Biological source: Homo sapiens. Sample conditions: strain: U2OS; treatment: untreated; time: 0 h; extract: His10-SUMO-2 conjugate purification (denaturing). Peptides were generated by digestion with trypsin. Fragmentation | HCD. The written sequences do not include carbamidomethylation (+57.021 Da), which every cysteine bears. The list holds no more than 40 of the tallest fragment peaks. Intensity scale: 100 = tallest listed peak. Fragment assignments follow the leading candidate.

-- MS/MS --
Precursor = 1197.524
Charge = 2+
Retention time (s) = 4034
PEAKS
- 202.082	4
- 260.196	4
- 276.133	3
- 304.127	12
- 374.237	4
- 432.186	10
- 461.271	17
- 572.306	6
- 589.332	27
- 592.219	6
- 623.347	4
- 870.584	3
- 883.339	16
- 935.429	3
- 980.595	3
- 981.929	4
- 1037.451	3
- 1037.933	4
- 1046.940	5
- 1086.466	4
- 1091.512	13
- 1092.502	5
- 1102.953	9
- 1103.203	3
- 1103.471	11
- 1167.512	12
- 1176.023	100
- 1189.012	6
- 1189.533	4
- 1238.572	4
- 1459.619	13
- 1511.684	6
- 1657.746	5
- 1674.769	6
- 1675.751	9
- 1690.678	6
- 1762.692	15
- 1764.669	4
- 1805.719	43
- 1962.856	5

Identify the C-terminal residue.
Lysine [K].

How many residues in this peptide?
Its length is 18 residues.

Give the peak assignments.
260.20 is y2+ | 374.24 is y3+ | 461.27 is y4+ | 589.33 is y5+ | 935.43 is y8+ | 1091.51 is y9+ | 1238.57 is y10+ | 1511.68 is y12+ | 1674.77 is y13+ | 1962.86 is y15+ | 981.93 is y15++ | 304.13 is b2+ | 432.19 is b3+ | 592.22 is b4+ | 883.34 is b6+ | 1459.62 is b10+ | 1690.68 is b12+ | 1805.72 is b13+ | 572.31 is y5-NH3+ | 1657.75 is y13-NH3+ | 1037.45 is y16-NH3++ | 276.13 is a2+ | 1189.01 is precursor-NH3++ | 202.08 is internal SN

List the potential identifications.
1) [Carbamyl]-PYQCQYCIFRCADQSNLK (99%)

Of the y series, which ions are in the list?
y2, y3, y4, y5, y8, y9, y10, y12, y13 and y15.